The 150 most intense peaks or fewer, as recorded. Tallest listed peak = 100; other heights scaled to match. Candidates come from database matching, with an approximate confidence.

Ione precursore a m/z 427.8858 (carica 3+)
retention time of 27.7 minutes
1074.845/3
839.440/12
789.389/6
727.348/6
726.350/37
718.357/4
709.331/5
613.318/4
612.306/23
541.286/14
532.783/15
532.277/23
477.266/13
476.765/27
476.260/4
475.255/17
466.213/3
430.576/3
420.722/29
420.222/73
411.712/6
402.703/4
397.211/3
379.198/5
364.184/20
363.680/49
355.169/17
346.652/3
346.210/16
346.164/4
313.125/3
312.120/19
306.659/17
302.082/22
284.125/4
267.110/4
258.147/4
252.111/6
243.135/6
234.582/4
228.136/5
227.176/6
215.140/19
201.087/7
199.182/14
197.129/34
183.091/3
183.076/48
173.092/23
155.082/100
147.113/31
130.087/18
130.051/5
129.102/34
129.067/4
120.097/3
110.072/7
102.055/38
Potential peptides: {"EAEIINHEAQK": "99%"}
Modified residues: none; Formula: C54H88N16O20; Calculated mass: 1280.6361 Da; Intensity explained: 77%; Organism: Liquorilactobacillus hordei; Observed mass: 1280.636 Da; Order not fixed by the main ion series: E1-A2, A9-Q10
Assigned peaks: 147.113 = y1, 346.210 = y3, 475.255 = y4, 612.306 = y5, 306.659 = y5++, 726.350 = y6, 363.680 = y6++, 839.440 = y7, 420.222 = y7++, 476.765 = y8++, 541.286 = y9++, 201.087 = b2, 129.102 = y1-H2O, 130.087 = y1-NH3, 258.147 = y2-NH3, 709.331 = y6-NH3, 355.169 = y6-NH3++, 411.712 = y7-NH3++, 532.277 = y9-H2O++, 183.076 = b2-H2O, 312.120 = b3-H2O, 789.389 = b7-H2O, 102.055 = a1, 173.092 = a2, 199.182 = int II-CO, 215.140 = int EI-CO, 227.176 = int II, 228.136 = int IN, 243.135 = int EI, 252.111 = int NH, 267.110 = int HE, 110.072 = imm(H), 313.125 = b3-H2O isotope, 364.184 = y6++ isotope, 420.722 = y7++ isotope, 476.260 = y4 isotope, 477.266 = y8++ isotope, 532.783 = y9-H2O++ isotope, 727.348 = y6 isotope

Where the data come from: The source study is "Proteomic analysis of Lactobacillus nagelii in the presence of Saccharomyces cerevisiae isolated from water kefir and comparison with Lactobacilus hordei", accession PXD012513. Recorded for this sample: organism: Liquorilactobacillus hordei; strain: TMW 1.1822; material: whole culture cells; treatment: none (single culture); time: 10 hour; medium: water kefir medium. Cleavage enzyme: trypsin. Acquired on Q Exactive HF with HCD.